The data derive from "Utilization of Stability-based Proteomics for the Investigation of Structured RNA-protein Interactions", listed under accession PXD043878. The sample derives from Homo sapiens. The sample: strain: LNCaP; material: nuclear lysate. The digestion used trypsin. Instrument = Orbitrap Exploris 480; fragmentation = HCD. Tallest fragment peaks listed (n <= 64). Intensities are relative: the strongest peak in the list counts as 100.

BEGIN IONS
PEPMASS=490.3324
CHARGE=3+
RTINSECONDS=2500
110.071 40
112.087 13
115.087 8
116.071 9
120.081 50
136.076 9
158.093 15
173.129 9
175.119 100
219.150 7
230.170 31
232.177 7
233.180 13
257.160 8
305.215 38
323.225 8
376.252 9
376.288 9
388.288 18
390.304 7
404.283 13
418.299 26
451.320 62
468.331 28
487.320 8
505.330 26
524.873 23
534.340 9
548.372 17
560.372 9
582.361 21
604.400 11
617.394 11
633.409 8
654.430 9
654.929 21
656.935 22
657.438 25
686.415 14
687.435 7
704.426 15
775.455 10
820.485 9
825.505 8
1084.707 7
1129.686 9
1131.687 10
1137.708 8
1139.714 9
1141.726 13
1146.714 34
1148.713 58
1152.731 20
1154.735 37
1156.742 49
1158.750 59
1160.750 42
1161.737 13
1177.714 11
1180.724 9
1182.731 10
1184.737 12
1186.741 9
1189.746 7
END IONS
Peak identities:
| m/z | ion |
|---|---|
| 112.087 | imm. R-NH3 |
| 120.081 | imm. F |
| 158.093 | y1-NH3 |
| 175.119 | y1 |
| 257.160 | y2-NH3 |
| 305.215 | intact tag |
| 376.288 | a1 |
| 404.283 | b1 |
| 468.331 | b3 2+ |
| 524.873 | b4 2+ |
| 534.340 | y4 |
| 633.409 | y5 |
Putative peptide: (tmtpro)-VK(tmtpro)VLFVR
P(correct): 99%
Alternatives: nothing close
Mods: a TMTpro tag on the N-terminus and a TMTpro tag on K2 | Elemental formula: C58[13C]14H123N13[15N]4O14 | Calculated mass: 1467.9787 Da | Explained intensity: 25% | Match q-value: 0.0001 | Observed mass: 1467.975 Da | Order not fixed by the main ion series: F5-V6